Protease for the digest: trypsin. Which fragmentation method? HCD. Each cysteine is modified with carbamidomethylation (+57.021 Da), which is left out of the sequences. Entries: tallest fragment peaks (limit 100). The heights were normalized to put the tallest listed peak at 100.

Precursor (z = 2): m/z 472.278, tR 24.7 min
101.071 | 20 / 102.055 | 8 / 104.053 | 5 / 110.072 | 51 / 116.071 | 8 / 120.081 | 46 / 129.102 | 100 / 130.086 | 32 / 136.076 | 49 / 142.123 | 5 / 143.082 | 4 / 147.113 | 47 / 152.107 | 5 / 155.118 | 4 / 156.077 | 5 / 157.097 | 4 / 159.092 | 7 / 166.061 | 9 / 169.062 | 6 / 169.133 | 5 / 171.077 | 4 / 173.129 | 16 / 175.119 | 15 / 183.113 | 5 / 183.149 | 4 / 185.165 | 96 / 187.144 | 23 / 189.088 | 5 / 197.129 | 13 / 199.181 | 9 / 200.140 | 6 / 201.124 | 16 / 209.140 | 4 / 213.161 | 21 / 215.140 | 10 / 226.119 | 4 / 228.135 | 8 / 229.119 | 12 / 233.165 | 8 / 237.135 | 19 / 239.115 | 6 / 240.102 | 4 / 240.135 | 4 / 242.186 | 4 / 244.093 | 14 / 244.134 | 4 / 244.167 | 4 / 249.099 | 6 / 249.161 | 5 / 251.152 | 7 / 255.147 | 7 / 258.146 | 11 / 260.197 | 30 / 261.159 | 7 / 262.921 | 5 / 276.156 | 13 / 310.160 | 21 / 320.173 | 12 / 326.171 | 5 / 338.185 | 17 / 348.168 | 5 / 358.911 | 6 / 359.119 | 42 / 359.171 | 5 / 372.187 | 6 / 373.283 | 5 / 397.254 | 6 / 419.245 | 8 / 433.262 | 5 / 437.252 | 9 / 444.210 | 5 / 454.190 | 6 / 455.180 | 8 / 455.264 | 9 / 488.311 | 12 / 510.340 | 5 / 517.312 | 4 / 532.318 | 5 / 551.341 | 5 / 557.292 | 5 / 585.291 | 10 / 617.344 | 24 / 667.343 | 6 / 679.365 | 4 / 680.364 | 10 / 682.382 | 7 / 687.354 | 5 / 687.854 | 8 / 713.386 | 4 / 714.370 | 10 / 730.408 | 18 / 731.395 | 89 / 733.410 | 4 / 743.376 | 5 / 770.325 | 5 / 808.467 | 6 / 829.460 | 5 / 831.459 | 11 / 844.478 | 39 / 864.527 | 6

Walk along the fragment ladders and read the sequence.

Charge 2+ and m/z 472.278 put the neutral mass of the precursor at 942.541 Da.

Reading the y ions from the C-terminus, with water plus a proton (19.018) as the start:
y1 147.113: +128.095 = K
y2 260.197: +113.084 = L/I
y3 373.283: +113.086 = L/I
y4 488.311: +115.028 = D
y5 617.344: +129.033 = E
y6 731.395: +114.051 = N
y7 844.478: +113.083 = L/I
Remainder from the last y ion to MH+: 99.07 = V

With a calculated mass of 942.539 Da, VLNEDIIK is the matched peptide. The mass differences alone cannot distinguish L from I.

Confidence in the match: high, 99%
Peak annotations: 102.055 immonium E, 129.102 y1-H2O, 130.086 y1-NH3, 147.113 y1, 185.165 a2, 213.161 b2, 242.186 y2-H2O, 260.197 y2, 359.119 int NED, 373.283 y3, 488.311 y4, 617.344 y5, 713.386 y6-H2O, 714.370 y6-NH3, 731.395 y6, 844.478 y7